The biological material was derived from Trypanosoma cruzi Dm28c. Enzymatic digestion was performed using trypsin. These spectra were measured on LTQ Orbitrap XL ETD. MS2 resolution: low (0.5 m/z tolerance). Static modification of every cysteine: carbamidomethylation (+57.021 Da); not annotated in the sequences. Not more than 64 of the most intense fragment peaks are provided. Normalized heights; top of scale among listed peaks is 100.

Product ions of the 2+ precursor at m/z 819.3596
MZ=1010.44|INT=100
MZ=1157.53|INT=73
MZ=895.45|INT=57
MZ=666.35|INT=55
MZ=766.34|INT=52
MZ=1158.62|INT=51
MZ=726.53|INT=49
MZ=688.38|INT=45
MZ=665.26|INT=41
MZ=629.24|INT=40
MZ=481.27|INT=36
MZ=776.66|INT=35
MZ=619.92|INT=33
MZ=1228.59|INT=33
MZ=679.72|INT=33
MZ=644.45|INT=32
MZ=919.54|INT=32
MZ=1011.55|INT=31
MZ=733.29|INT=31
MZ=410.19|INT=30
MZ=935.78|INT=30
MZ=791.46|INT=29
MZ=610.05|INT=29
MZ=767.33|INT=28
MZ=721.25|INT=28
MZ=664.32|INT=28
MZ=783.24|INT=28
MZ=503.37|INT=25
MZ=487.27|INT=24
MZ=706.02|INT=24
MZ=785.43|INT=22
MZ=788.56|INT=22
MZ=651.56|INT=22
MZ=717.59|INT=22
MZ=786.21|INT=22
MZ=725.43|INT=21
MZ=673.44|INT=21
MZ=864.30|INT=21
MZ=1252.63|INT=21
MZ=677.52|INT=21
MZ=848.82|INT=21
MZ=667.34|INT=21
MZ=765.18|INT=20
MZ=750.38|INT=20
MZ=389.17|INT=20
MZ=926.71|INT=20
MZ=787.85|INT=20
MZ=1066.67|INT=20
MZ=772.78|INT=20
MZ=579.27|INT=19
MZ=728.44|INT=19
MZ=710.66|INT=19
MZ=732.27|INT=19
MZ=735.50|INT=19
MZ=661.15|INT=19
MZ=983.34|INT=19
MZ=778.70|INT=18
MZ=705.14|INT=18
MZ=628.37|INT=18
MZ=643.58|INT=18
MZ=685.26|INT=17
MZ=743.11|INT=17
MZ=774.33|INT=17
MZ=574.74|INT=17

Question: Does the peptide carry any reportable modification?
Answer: Nope.

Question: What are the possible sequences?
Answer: FDFAFDEDTQQFK [confident]

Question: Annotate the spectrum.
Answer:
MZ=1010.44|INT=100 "y(8)"
MZ=1157.53|INT=73 "y(9)"
MZ=895.45|INT=57 "y(7)"
MZ=666.35|INT=55 "n/a"
MZ=766.34|INT=52 "y(6)"
MZ=1158.62|INT=51 "y(9) iso1"
MZ=726.53|INT=49 "n/a"
MZ=688.38|INT=45 "y(11)^2+"
MZ=665.26|INT=41 "n/a"
MZ=629.24|INT=40 "n/a"
MZ=481.27|INT=36 "b(4)"
MZ=776.66|INT=35 "n/a"
MZ=619.92|INT=33 "n/a"
MZ=1228.59|INT=33 "y(10)"
MZ=679.72|INT=33 "n/a"
MZ=644.45|INT=32 "n/a"
MZ=919.54|INT=32 "n/a"
MZ=1011.55|INT=31 "y(8) iso1"
MZ=733.29|INT=31 "n/a"
MZ=410.19|INT=30 "b(3)"
MZ=935.78|INT=30 "n/a"
MZ=791.46|INT=29 "n/a"
MZ=610.05|INT=29 "n/a"
MZ=767.33|INT=28 "y(6) iso1"
MZ=721.25|INT=28 "n/a"
MZ=664.32|INT=28 "n/a"
MZ=783.24|INT=28 "n/a"
MZ=503.37|INT=25 "n/a"
MZ=487.27|INT=24 "n/a"
MZ=706.02|INT=24 "n/a"
MZ=785.43|INT=22 "n/a"
MZ=788.56|INT=22 "n/a"
MZ=651.56|INT=22 "n/a"
MZ=717.59|INT=22 "n/a"
MZ=786.21|INT=22 "n/a"
MZ=725.43|INT=21 "n/a"
MZ=673.44|INT=21 "n/a"
MZ=864.30|INT=21 "n/a"
MZ=1252.63|INT=21 "n/a"
MZ=677.52|INT=21 "n/a"
MZ=848.82|INT=21 "n/a"
MZ=667.34|INT=21 "n/a"
MZ=765.18|INT=20 "n/a"
MZ=750.38|INT=20 "n/a"
MZ=389.17|INT=20 "n/a"
MZ=926.71|INT=20 "n/a"
MZ=787.85|INT=20 "n/a"
MZ=1066.67|INT=20 "n/a"
MZ=772.78|INT=20 "n/a"
MZ=579.27|INT=19 "y(9)^2+"
MZ=728.44|INT=19 "n/a"
MZ=710.66|INT=19 "n/a"
MZ=732.27|INT=19 "n/a"
MZ=735.50|INT=19 "n/a"
MZ=661.15|INT=19 "n/a"
MZ=983.34|INT=19 "n/a"
MZ=778.70|INT=18 "n/a"
MZ=705.14|INT=18 "n/a"
MZ=628.37|INT=18 "b(5)"
MZ=643.58|INT=18 "n/a"
MZ=685.26|INT=17 "n/a"
MZ=743.11|INT=17 "n/a"
MZ=774.33|INT=17 "n/a"
MZ=574.74|INT=17 "n/a"

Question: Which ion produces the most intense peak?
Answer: m/z 1010.44 is identified as y(8), representing the last 8 residues (DEDTQQFK), charge 1+.

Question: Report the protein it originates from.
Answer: Trypanothione synthetase (TRS, Q9GT49), residues 317 to 329.

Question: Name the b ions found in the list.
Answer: b3, b4 and b5.

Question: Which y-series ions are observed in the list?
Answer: y6, y7, y8, y9, y10 and y11.